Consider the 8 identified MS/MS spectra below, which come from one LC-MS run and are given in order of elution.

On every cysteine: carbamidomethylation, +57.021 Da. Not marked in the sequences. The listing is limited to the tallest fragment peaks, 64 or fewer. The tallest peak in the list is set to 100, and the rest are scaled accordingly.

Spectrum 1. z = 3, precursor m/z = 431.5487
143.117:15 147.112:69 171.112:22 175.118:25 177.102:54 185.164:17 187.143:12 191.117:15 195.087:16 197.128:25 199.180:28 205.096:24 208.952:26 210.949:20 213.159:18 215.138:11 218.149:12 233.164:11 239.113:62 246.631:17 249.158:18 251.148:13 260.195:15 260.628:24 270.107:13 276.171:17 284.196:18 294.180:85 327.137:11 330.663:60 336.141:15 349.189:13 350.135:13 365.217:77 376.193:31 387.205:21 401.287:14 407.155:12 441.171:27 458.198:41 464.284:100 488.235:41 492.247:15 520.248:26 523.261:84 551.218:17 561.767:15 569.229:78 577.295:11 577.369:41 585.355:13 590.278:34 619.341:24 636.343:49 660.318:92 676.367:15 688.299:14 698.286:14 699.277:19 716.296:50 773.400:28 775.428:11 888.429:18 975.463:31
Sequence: LGFSDIHFNSR
Conf.: high, 90%
Assigned peaks:
143.117 15 a2
147.112 69 unknown
171.112 22 b2
175.118 25 y1
177.102 54 unknown
185.164 17 unknown
187.143 12 unknown
191.117 15 unknown
195.087 16 unknown
197.128 25 unknown
199.180 28 unknown
205.096 24 unknown
208.952 26 unknown
210.949 20 unknown
213.159 18 unknown
215.138 11 unknown
218.149 12 unknown
233.164 11 unknown
239.113 62 unknown
246.631 17 unknown
249.158 18 unknown
251.148 13 unknown
260.195 15 unknown
260.628 24 unknown
270.107 13 unknown
276.171 17 unknown
284.196 18 unknown
294.180 85 unknown
327.137 11 unknown
330.663 60 y5(2+)
336.141 15 unknown
349.189 13 unknown
350.135 13 internal FSD
365.217 77 unknown
376.193 31 y3
387.205 21 y6(2+)
401.287 14 unknown
407.155 12 internal GFSD
441.171 27 unknown
458.198 41 unknown
464.284 100 unknown
488.235 41 y8(2+)
492.247 15 unknown
520.248 26 unknown
523.261 84 y4
551.218 17 unknown
561.767 15 y9(2+)
569.229 78 unknown
577.295 11 unknown
577.369 41 unknown
585.355 13 unknown
590.278 34 y10(2+)
619.341 24 unknown
636.343 49 unknown
660.318 92 y5
676.367 15 unknown
688.299 14 unknown
698.286 14 unknown
699.277 19 unknown
716.296 50 unknown
773.400 28 y6
775.428 11 unknown
888.429 18 y7
975.463 31 y8

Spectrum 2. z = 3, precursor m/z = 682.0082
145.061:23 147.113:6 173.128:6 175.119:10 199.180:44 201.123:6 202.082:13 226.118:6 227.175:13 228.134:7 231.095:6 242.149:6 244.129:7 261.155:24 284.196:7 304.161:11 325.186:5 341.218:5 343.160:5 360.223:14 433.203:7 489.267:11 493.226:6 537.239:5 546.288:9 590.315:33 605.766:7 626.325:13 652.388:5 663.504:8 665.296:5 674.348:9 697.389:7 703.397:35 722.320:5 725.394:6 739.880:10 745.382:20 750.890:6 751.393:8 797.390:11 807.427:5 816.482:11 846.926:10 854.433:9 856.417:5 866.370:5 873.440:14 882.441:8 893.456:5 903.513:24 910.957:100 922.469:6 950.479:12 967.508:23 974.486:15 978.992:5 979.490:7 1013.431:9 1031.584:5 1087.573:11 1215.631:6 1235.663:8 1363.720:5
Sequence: SGGGGDIHQGFQSLLTEVNK
Conf.: very high, 99%
Assigned peaks:
145.061 23 b2
147.113 6 y1
173.128 6 unknown
175.119 10 unknown
199.180 44 unknown
201.123 6 unknown
202.082 13 b3
226.118 6 unknown
227.175 13 unknown
228.134 7 unknown
231.095 6 unknown
242.149 6 unknown
244.129 7 y2-NH3
261.155 24 y2
284.196 7 unknown
304.161 11 unknown
325.186 5 unknown
341.218 5 unknown
343.160 5 internal EVN
360.223 14 y3
433.203 7 unknown
489.267 11 y4
493.226 6 unknown
537.239 5 unknown
546.288 9 unknown
590.315 33 y5
605.766 7 b13-H2O(2+)
626.325 13 unknown
652.388 5 unknown
663.504 8 unknown
665.296 5 unknown
674.348 9 unknown
697.389 7 unknown
703.397 35 y6
722.320 5 unknown
725.394 6 unknown
739.880 10 unknown
745.382 20 unknown
750.890 6 y13(2+)
751.393 8 y13(2+) 13C
797.390 11 unknown
807.427 5 y14(2+)
816.482 11 y7
846.926 10 unknown
854.433 9 unknown
856.417 5 unknown
866.370 5 b10
873.440 14 unknown
882.441 8 unknown
893.456 5 y16(2+)
903.513 24 y8
910.957 100 unknown
922.469 6 unknown
950.479 12 y18(2+)
967.508 23 unknown
974.486 15 unknown
978.992 5 y19(2+)
979.490 7 y19(2+) 13C
1013.431 9 unknown
1031.584 5 unknown
1087.573 11 unknown
1215.631 6 unknown
1235.663 8 y11
1363.720 5 y12

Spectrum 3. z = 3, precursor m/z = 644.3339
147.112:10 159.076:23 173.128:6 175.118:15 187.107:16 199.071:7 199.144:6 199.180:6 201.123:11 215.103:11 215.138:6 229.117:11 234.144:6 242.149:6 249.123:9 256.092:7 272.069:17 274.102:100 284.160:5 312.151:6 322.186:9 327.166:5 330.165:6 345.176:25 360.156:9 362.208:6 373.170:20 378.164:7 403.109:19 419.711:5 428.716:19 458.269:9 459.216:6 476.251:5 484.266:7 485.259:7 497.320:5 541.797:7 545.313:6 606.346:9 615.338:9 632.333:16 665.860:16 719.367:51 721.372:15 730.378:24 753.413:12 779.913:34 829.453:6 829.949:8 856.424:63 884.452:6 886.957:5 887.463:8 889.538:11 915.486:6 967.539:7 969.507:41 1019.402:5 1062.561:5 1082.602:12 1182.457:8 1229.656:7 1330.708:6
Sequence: TGDVVETFILHSSSPSVR
Conf.: very high, 99%
Assigned peaks:
147.112 10 unknown
159.076 23 b2
173.128 6 unknown
175.118 15 y1
187.107 16 internal SV
199.071 7 unknown
199.144 6 internal VV
199.180 6 unknown
201.123 11 internal VE-CO
215.103 11 internal DV
215.138 6 unknown
229.117 11 internal VE
234.144 6 unknown
242.149 6 unknown
249.123 9 internal TF
256.092 7 b3-H2O
272.069 17 unknown
274.102 100 b3
284.160 5 internal PSV
312.151 6 unknown
322.186 9 unknown
327.166 5 unknown
330.165 6 internal VET
345.176 25 a4
360.156 9 internal ETF-H2O
362.208 6 internal TFI
373.170 20 b4
378.164 7 internal ETF
403.109 19 unknown
419.711 5 y8-H2O(2+)
428.716 19 y8(2+)
458.269 9 y4
459.216 6 unknown
476.251 5 y9-H2O(2+)
484.266 7 unknown
485.259 7 y9(2+)
497.320 5 unknown
541.797 7 y10(2+)
545.313 6 unknown
606.346 9 unknown
615.338 9 y11(2+)
632.333 16 y6
665.860 16 y12(2+)
719.367 51 y7
721.372 15 y13-H2O(2+)
730.378 24 y13(2+)
753.413 12 unknown
779.913 34 y14(2+)
829.453 6 y15(2+)
829.949 8 y15(2+) 13C
856.424 63 y8
884.452 6 unknown
886.957 5 y16(2+)
887.463 8 y16(2+) 13C
889.538 11 unknown
915.486 6 unknown
967.539 7 unknown
969.507 41 y9
1019.402 5 unknown
1062.561 5 unknown
1082.602 12 y10
1182.457 8 unknown
1229.656 7 y11
1330.708 6 y12

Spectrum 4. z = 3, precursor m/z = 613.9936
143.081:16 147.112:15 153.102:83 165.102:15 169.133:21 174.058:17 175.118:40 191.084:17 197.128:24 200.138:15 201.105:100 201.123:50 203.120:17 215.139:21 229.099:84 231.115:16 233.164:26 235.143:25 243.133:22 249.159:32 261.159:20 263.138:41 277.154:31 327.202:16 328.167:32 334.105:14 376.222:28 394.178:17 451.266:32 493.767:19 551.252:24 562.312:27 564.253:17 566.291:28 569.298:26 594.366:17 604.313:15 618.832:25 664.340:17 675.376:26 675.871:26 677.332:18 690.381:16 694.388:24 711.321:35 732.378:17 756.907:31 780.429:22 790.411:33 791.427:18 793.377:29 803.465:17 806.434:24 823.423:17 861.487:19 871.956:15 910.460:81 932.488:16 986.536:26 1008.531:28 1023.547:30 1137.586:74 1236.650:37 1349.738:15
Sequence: PMVYLVNLSEKDYIR
Conf.: high, 90%
Assigned peaks:
143.081 16 unknown
147.112 15 unknown
153.102 83 unknown
165.102 15 unknown
169.133 21 unknown
174.058 17 unknown
175.118 40 y1
191.084 17 unknown
197.128 24 unknown
200.138 15 unknown
201.105 100 a2
201.123 50 internal LS
203.120 17 internal MV-CO
215.139 21 unknown
229.099 84 b2
231.115 16 internal MV
233.164 26 unknown
235.143 25 internal VY-CO
243.133 22 unknown
249.159 32 internal YL-CO
261.159 20 unknown
263.138 41 internal VY
277.154 31 internal YL
327.202 16 internal LVN
328.167 32 b3
334.105 14 unknown
376.222 28 internal VYL
394.178 17 internal MVY
451.266 32 y3
493.767 19 unknown
551.252 24 unknown
562.312 27 unknown
564.253 17 unknown
566.291 28 y4
569.298 26 y9(2+)
594.366 17 unknown
604.313 15 b5
618.832 25 y10(2+)
664.340 17 unknown
675.376 26 y11(2+)
675.871 26 unknown
677.332 18 unknown
690.381 16 unknown
694.388 24 y5
711.321 35 unknown
732.378 17 unknown
756.907 31 y12(2+)
780.429 22 unknown
790.411 33 unknown
791.427 18 unknown
793.377 29 unknown
803.465 17 unknown
806.434 24 y13(2+)
823.423 17 y6
861.487 19 unknown
871.956 15 y14(2+)
910.460 81 y7
932.488 16 unknown
986.536 26 unknown
1008.531 28 unknown
1023.547 30 y8
1137.586 74 y9
1236.650 37 y10
1349.738 15 y11

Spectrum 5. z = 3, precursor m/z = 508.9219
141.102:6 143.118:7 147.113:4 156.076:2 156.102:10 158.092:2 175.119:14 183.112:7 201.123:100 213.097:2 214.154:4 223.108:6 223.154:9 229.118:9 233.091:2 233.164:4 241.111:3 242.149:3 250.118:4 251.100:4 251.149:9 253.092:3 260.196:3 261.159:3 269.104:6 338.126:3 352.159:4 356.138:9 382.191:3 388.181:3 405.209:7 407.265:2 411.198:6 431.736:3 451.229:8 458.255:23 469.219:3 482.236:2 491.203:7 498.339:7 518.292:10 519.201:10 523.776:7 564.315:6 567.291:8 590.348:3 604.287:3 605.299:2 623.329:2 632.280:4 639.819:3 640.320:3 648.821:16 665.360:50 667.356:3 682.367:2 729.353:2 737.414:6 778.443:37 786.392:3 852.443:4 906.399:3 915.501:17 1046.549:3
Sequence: DIYSMHIFLTER
Conf.: very high, 99%
Assigned peaks:
141.102 6 unknown
143.118 7 unknown
147.113 4 unknown
156.076 2 unknown
156.102 10 unknown
158.092 2 y1-NH3
175.119 14 y1
183.112 7 unknown
201.123 100 a2
213.097 2 unknown
214.154 4 unknown
223.108 6 internal YS-CO
223.154 9 internal HI-CO
229.118 9 b2
233.091 2 internal YS-H2O
233.164 4 internal IF-CO
241.111 3 internal MH-CO
242.149 3 unknown
250.118 4 unknown
251.100 4 internal YS
251.149 9 internal HI
253.092 3 unknown
260.196 3 unknown
261.159 3 internal IF
269.104 6 internal MH
338.126 3 internal SMH-H2O
352.159 4 unknown
356.138 9 internal SMH
382.191 3 internal MHI
388.181 3 y3-NH3
405.209 7 y3
407.265 2 unknown
411.198 6 unknown
431.736 3 unknown
451.229 8 unknown
458.255 23 y7(2+)
469.219 3 internal SMHI
482.236 2 unknown
491.203 7 unknown
498.339 7 unknown
518.292 10 y4
519.201 10 internal YSMH
523.776 7 y8(2+)
564.315 6 unknown
567.291 8 y9(2+)
590.348 3 unknown
604.287 3 unknown
605.299 2 unknown
623.329 2 unknown
632.280 4 unknown
639.819 3 y10-H2O(2+)
640.320 3 y10-H2O(2+) 13C
648.821 16 y10(2+)
665.360 50 y5
667.356 3 unknown
682.367 2 unknown
729.353 2 unknown
737.414 6 unknown
778.443 37 y6
786.392 3 unknown
852.443 4 unknown
906.399 3 unknown
915.501 17 y7
1046.549 3 y8

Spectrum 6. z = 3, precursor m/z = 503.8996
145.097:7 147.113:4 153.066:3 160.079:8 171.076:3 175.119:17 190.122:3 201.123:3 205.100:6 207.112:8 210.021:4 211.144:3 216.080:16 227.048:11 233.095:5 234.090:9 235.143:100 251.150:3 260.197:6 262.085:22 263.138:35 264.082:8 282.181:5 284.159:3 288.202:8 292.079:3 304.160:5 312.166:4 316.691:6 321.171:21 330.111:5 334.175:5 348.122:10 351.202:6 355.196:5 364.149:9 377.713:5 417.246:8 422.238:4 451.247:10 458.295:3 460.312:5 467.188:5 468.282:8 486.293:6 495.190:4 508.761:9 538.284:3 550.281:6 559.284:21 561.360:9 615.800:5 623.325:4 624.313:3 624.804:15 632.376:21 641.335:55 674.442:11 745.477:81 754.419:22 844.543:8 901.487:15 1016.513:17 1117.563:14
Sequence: TCMTDFLHSLER
Conf.: very high, 99%
Assigned peaks:
145.097 7 unknown
147.113 4 unknown
153.066 3 unknown
160.079 8 unknown
171.076 3 unknown
175.119 17 y1
190.122 3 unknown
201.123 3 unknown
205.100 6 unknown
207.112 8 unknown
210.021 4 unknown
211.144 3 unknown
216.080 16 unknown
227.048 11 unknown
233.095 5 unknown
234.090 9 a2
235.143 100 unknown
251.150 3 unknown
260.197 6 unknown
262.085 22 b2
263.138 35 unknown
264.082 8 unknown
282.181 5 unknown
284.159 3 unknown
288.202 8 unknown
292.079 3 unknown
304.160 5 y2
312.166 4 y5-H2O(2+)
316.691 6 unknown
321.171 21 y5(2+)
330.111 5 internal MTD-H2O
334.175 5 unknown
348.122 10 internal MTD
351.202 6 unknown
355.196 5 unknown
364.149 9 internal TDF
377.713 5 y6(2+)
417.246 8 y3
422.238 4 unknown
451.247 10 y7(2+)
458.295 3 unknown
460.312 5 unknown
467.188 5 unknown
468.282 8 unknown
486.293 6 unknown
495.190 4 internal MTDF
508.761 9 y8(2+)
538.284 3 unknown
550.281 6 y9-H2O(2+)
559.284 21 y9(2+)
561.360 9 unknown
615.800 5 y10-H2O(2+)
623.325 4 y5-H2O
624.313 3 y5-NH3
624.804 15 y10(2+)
632.376 21 unknown
641.335 55 y5
674.442 11 unknown
745.477 81 unknown
754.419 22 y6
844.543 8 unknown
901.487 15 y7
1016.513 17 y8
1117.563 14 y9

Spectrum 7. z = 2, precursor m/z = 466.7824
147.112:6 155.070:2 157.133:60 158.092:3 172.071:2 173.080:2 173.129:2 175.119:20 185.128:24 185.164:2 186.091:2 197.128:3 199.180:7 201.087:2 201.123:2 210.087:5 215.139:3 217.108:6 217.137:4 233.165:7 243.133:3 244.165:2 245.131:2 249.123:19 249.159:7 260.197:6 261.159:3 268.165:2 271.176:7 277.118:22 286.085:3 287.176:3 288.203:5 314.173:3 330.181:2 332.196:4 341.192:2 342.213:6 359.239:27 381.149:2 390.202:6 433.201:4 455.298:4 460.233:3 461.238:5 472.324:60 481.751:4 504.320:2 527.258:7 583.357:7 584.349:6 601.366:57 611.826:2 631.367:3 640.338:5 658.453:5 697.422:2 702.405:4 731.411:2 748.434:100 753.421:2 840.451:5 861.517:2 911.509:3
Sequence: ALFEIALR
Conf.: very high, 99%
Assigned peaks:
147.112 6 unknown
155.070 2 unknown
157.133 60 a2
158.092 3 y1-NH3
172.071 2 unknown
173.080 2 unknown
173.129 2 unknown
175.119 20 y1
185.128 24 b2
185.164 2 unknown
186.091 2 unknown
197.128 3 unknown
199.180 7 unknown
201.087 2 unknown
201.123 2 unknown
210.087 5 unknown
215.139 3 internal EI-CO
217.108 6 unknown
217.137 4 unknown
233.165 7 internal LF-CO
243.133 3 internal EI
244.165 2 unknown
245.131 2 unknown
249.123 19 internal FE-CO
249.159 7 unknown
260.197 6 unknown
261.159 3 internal LF
268.165 2 unknown
271.176 7 y2-NH3
277.118 22 internal FE
286.085 3 unknown
287.176 3 unknown
288.203 5 y2
314.173 3 internal EIA
330.181 2 unknown
332.196 4 b3
341.192 2 unknown
342.213 6 y3-NH3
359.239 27 y3
381.149 2 unknown
390.202 6 internal LFE
433.201 4 unknown
455.298 4 y4-NH3
460.233 3 unknown
461.238 5 b4
472.324 60 y4
481.751 4 unknown
504.320 2 unknown
527.258 7 unknown
583.357 7 y5-H2O
584.349 6 unknown
601.366 57 y5
611.826 2 unknown
631.367 3 unknown
640.338 5 unknown
658.453 5 unknown
697.422 2 unknown
702.405 4 unknown
731.411 2 y6-NH3
748.434 100 y6
753.421 2 unknown
840.451 5 unknown
861.517 2 y7
911.509 3 unknown

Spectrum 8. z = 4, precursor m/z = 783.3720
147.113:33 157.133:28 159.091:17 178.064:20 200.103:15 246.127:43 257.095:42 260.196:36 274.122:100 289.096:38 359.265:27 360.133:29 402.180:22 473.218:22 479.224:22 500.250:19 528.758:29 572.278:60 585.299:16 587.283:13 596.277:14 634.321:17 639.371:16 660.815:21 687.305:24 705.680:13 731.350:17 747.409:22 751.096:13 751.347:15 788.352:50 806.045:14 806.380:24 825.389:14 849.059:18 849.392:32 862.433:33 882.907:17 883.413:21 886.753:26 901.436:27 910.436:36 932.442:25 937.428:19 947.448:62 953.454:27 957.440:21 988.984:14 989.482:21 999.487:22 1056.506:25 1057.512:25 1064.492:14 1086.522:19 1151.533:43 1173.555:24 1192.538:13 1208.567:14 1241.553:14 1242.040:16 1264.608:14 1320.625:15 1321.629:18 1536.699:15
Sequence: LCQALENGMHLVDISEFSSHDICDVLK
Conf.: very high, 99%
Assigned peaks:
147.113 33 y1
157.133 28 unknown
159.091 17 unknown
178.064 20 unknown
200.103 15 internal QA
246.127 43 a2
257.095 42 unknown
260.196 36 y2
274.122 100 b2
289.096 38 internal CQ
359.265 27 y3
360.133 29 internal CQA
402.180 22 b3
473.218 22 b4
479.224 22 unknown
500.250 19 y8(2+)
528.758 29 unknown
572.278 60 unknown
585.299 16 unknown
587.283 13 y10(2+)
596.277 14 unknown
634.321 17 y5
639.371 16 unknown
660.815 21 y11(2+)
687.305 24 unknown
705.680 13 unknown
731.350 17 unknown
747.409 22 y6
751.096 13 unknown
751.347 15 unknown
788.352 50 unknown
806.045 14 y21(3+)
806.380 24 y21(3+) 13C
825.389 14 y14(2+)
849.059 18 y22(3+)
849.392 32 y22(3+) 13C
862.433 33 y7
882.907 17 y15(2+)
883.413 21 y15(2+) 13C
886.753 26 y23(3+)
901.436 27 unknown
910.436 36 y24(3+)
932.442 25 y16(2+)
937.428 19 unknown
947.448 62 unknown
953.454 27 unknown
957.440 21 unknown
988.984 14 y17(2+)
989.482 21 y17(2+) 13C
999.487 22 y8
1056.506 25 unknown
1057.512 25 y18(2+)
1064.492 14 unknown
1086.522 19 y9
1151.533 43 unknown
1173.555 24 y10
1192.538 13 b21(2+)
1208.567 14 y21(2+)
1241.553 14 unknown
1242.040 16 unknown
1264.608 14 unknown
1320.625 15 y11
1321.629 18 y11 13C
1536.699 15 y13

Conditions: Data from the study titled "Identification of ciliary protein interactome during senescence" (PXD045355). In terms of species, the sample is from Homo sapiens. The peptides come from proteins digested with trypsin. Instrument for these spectra: Q Exactive.